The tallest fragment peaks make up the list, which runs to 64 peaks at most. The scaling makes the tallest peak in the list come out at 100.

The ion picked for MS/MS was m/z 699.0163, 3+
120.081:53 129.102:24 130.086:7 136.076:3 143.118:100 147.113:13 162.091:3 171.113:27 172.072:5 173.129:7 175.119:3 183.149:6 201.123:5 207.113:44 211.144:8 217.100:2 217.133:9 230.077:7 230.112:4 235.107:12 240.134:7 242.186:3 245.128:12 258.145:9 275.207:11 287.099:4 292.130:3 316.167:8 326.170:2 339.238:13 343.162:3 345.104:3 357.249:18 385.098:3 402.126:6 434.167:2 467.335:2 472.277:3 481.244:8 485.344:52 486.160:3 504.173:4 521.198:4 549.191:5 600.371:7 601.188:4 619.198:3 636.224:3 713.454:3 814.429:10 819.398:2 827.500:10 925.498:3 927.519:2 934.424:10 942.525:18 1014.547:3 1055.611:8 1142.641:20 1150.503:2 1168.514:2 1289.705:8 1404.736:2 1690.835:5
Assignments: y(1) +K 147.11, y(2) +K 275.21, y(4) +PL 485.34, y(5) +D 600.37, y(6) +L 713.45, y(7) +N 827.50, y(8) +D 942.53, y(9) +I 1055.61, y(10) +S 1142.64, y(11) +F 1289.71, y(12) +D 1404.74, y(15) +GND 1690.84, b(2) +GI 171.11, b(3) +S 258.15, y(1)-H2O 129.10, y(1)-NH3 130.09, y(4)-H2O 467.34, y(8)-NH3 925.50, b(3)-H2O 240.13, a(2) 143.12, internal GN 172.07, internal IS-CO 173.13, internal PL-CO 183.15, internal IS 201.12, internal SF-CO 207.11, internal PL 211.14, internal SF-H2O 217.10, internal ND 230.08, internal SF 235.11, internal LK 242.19, internal GND 287.10, internal SFG 292.13, internal LDP 326.17, internal PLK 339.24, internal IDN 343.16, internal NDD 345.10, internal GNDD 402.13, internal FGND 434.17, immonium F 120.08
Match: GISFGNDDFSIDNLDPLKK (confident, 99%)
Modified residues: none; Monoisotopic mass: 2094.0269 Da; Bond coverage: 14 of 18; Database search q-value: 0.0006; Measured neutral mass: 2094.027 Da

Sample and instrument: The study's record names Spodoptera frugiperda and Trichoplusia ni. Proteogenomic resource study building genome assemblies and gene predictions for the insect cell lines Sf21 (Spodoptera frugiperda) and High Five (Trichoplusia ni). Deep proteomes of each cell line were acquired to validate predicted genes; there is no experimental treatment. Sample details: strain: Sf21; material: cells; extract: tryptic peptides, high pH reversed-phase prefractionated; method: MaxQuant Andromeda peak list, HCD FTMS. Digestion was done with trypsin. Fragment peaks have been charge-reduced to 1+ wherever their charge could be determined.